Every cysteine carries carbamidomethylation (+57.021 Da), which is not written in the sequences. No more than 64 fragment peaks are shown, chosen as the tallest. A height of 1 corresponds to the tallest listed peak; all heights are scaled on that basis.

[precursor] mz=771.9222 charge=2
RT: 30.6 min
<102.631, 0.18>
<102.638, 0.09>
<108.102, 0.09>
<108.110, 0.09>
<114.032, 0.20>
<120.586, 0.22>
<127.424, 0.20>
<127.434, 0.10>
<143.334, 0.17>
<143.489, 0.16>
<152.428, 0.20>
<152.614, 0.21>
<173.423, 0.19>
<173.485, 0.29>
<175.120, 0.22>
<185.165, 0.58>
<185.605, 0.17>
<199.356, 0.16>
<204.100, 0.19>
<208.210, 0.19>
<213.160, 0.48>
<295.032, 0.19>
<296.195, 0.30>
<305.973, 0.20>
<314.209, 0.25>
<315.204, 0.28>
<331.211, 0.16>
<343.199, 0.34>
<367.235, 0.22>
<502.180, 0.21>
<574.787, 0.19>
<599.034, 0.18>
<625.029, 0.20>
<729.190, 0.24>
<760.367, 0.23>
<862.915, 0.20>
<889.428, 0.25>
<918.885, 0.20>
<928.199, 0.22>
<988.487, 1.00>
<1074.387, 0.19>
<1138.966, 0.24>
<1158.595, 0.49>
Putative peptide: LVTAGIVENEWK[Formyl]R
Probability: 90%
Competing matches: none found
Precursor error: +6.3 ppm
Bonds covered: 7 of 12
Protein: B-lymphocyte antigen CD20 (Ms4a1, P19437)
Residues: 200-212
Taxon: Mus musculus
Order taken from the database: L1-V2, G5-I6, E8-W11
Ions assigned:
<102.631, 0.18> (none)
<102.638, 0.09> (none)
<108.102, 0.09> (none)
<108.110, 0.09> (none)
<114.032, 0.20> (none)
<120.586, 0.22> (none)
<127.424, 0.20> (none)
<127.434, 0.10> (none)
<143.334, 0.17> (none)
<143.489, 0.16> (none)
<152.428, 0.20> (none)
<152.614, 0.21> (none)
<173.423, 0.19> (none)
<173.485, 0.29> (none)
<175.120, 0.22> (y1)
<185.165, 0.58> (a2)
<185.605, 0.17> (none)
<199.356, 0.16> (none)
<204.100, 0.19> (none)
<208.210, 0.19> (none)
<213.160, 0.48> (b2)
<295.032, 0.19> (none)
<296.195, 0.30> (b3-H2O)
<305.973, 0.20> (none)
<314.209, 0.25> (b3)
<315.204, 0.28> (none)
<331.211, 0.16> (y2)
<343.199, 0.34> (TAGI internal)
<367.235, 0.22> (b4-H2O)
<502.180, 0.21> (none)
<574.787, 0.19> (none)
<599.034, 0.18> (none)
<625.029, 0.20> (none)
<729.190, 0.24> (none)
<760.367, 0.23> (none)
<862.915, 0.20> (none)
<889.428, 0.25> (y6)
<918.885, 0.20> (none)
<928.199, 0.22> (none)
<988.487, 1.00> (y7)
<1074.387, 0.19> (none)
<1138.966, 0.24> (none)
<1158.595, 0.49> (y9)

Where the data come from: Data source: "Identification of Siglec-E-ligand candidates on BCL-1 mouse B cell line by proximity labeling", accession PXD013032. Biological source: Mus musculus. Fc blocking, bait-peroxidase complex binding, biotin-tyramide/H2O2 labelling, RIPA lysis, streptavidin bead capture, SDS-PAGE with silver staining, 5 gel areas excised, in-gel trypsin digestion, LC-MS/MS on Orbitrap Fusion. Recorded for this sample: strain: BCL-1; material: B cell line cells; treatment: Siglec-E-Fc bait; extract: streptavidin-enriched biotinylated proteins; fraction: gel area 5. Digestion: trypsin. The instrument in this experiment was Orbitrap Fusion; ions were fragmented by HCD.